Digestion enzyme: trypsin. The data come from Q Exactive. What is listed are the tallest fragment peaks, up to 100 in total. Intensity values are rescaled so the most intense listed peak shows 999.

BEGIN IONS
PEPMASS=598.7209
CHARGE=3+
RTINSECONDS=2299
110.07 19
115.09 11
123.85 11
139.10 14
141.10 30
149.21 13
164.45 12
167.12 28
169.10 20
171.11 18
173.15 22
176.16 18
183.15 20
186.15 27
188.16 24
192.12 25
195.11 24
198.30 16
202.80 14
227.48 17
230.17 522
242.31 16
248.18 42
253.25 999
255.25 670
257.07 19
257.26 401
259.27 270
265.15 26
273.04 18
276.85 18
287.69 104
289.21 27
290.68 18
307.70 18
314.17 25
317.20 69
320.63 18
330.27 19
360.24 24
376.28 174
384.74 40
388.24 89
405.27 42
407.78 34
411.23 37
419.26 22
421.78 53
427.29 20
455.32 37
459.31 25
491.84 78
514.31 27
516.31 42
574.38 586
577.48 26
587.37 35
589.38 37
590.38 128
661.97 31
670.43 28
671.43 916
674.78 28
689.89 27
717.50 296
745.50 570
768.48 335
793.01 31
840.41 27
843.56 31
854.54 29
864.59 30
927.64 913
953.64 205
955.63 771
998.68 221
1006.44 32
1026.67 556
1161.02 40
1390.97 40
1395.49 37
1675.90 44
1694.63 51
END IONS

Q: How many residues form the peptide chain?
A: Residues: 11.

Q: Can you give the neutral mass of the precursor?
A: That works out to 1793.141 Da: (m/z − 1.00728) × 3.

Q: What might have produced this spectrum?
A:
1) [TMT6plex]-SAK[TMT6plex]PIAPPPTK[TMT6plex] | 99%

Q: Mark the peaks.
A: 671.43 is y4+, 927.64 is a5+, 955.63 is b5+, 574.38 is y3+, 745.50 is b3+, 1026.67 is b6+, 230.17 is intact tag, 768.48 is y5+, 717.50 is a3+, 998.68 is a6+, 376.28 is y1+, 287.69 is y3++, 388.24 is b2+, 317.20 is b1+, 421.78 is b4++, 384.74 is y5++, 455.32 is K[TMT6plex]P internal, 141.10 is AP-CO internal, 167.12 is PP-CO internal, 289.21 is a1+, 459.31 is y2-H2O+, 360.24 is a2+, 195.11 is PP internal, 169.10 is AP internal

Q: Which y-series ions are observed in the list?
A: y1, y3, y4 and y5.

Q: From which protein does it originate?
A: Adenylosuccinate synthetase, chloroplastic (PURA, A0A9D5AYP6, Pisum sativum), residues 37 to 47.

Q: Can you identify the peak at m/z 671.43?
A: Peak at m/z 671.43, assigned y4+: the last 4 residues (PPTK), charge 1+.

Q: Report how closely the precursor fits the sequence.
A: By calculation the m/z is 598.7201, which means an error of +1.4 ppm.